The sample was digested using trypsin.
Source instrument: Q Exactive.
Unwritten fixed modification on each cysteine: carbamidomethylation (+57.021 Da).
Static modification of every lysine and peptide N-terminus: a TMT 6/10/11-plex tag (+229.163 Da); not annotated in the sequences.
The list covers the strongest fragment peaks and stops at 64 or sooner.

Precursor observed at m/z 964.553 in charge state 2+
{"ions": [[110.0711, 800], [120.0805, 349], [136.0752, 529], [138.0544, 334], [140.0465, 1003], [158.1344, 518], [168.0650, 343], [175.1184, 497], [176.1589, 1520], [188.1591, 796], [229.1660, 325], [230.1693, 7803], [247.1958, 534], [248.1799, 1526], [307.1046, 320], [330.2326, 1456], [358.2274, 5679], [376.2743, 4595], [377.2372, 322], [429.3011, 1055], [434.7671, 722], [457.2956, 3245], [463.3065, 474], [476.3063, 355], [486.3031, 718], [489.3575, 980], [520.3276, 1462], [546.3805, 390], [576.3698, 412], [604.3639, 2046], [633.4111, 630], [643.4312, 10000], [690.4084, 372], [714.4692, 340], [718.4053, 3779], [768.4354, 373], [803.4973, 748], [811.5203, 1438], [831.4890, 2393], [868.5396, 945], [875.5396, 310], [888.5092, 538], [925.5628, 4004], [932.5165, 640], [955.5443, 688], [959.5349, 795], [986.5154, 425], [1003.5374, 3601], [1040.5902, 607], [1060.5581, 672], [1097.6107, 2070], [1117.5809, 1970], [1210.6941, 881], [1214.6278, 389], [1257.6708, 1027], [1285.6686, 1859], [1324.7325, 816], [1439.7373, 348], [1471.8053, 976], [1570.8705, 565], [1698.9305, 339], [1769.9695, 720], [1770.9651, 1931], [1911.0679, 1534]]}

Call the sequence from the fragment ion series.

Given a precursor m/z of 964.553 and a charge of 2+, the neutral mass equals 1927.091 Da.

y series, C-terminal end first, starting from the mass of water plus a proton (19.018):
y1 376.2743: +357.2565 = K(+229.16)
y2 489.3575: +113.0832 = L/I
y3 546.3805: +57.0230 = G
y4 643.4312: +97.0507 = P
y5 714.4692: +71.0380 = A
y6 811.5203: +97.0511 = P
y7 868.5396: +57.0193 = G
y8 925.5628: +57.0232 = G
y9 1040.5902: +115.0274 = D
y10 1097.6107: +57.0205 = G
y11 1210.6941: +113.0834 = L/I
y12 1324.7325: +114.0384 = N
y13 1471.8053: +147.0728 = F
y14 1570.8705: +99.0652 = V
Subtract the last y ion from the whole peptide (MH+): 357.23 = Q with the terminal +229.16

Reading the b ions from the N-terminus, with a proton (1.007) as the start:
b1 358.2274: +357.2201 = Q with the terminal +229.16
b2 457.2956: +99.0682 = V
b3 604.3639: +147.0683 = F
b4 718.4053: +114.0414 = N
b5 831.4890: +113.0837 = L/I
b6 888.5092: +57.0202 = G
b7 1003.5374: +115.0282 = D
b8 1060.5581: +57.0207 = G
b9 1117.5809: +57.0228 = G
b10 1214.6278: +97.0469 = P
b11 1285.6686: +71.0408 = A
b13 1439.7373: +154.0687 = a gap (could be G + P, in either order)
Spacing between the final b ion and MH+ minus water: 470.35 = a gap (could be K(+229.16) + L/I, in either order)

Record: peptide QVFNLGDGGPAPGLK, matched; mass 1927.093 Da, calculated. The ladders do not distinguish L from I.

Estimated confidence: almost certain, 99%
Identified fragments: 376.27 y1 +K; 489.36 y2 +L; 546.38 y3 +G; 643.43 y4 +P; 714.47 y5 +A; 811.52 y6 +P; 868.54 y7 +G; 925.56 y8 +G; 1040.59 y9 +D; 1097.61 y10 +G; 1210.69 y11 +L; 1324.73 y12 +N; 1471.81 y13 +F; 1570.87 y14 +V; 358.23 b1 +Q; 457.30 b2 +V; 604.36 b3 +F; 718.41 b4 +N; 831.49 b5 +L; 888.51 b6 +G; 1003.54 b7 +D; 1060.56 b8 +G; 1117.58 b9 +G; 1214.63 b10 +P; 1285.67 b11 +A; 1439.74 b13 +PG; 986.52 b7-NH3; 330.23 a1; 429.30 a2; 576.37 a3; 690.41 a4; 803.50 a5; 1257.67 a11; 955.54 p-H2O²⁺; 120.08 immonium F; 230.17 tag ion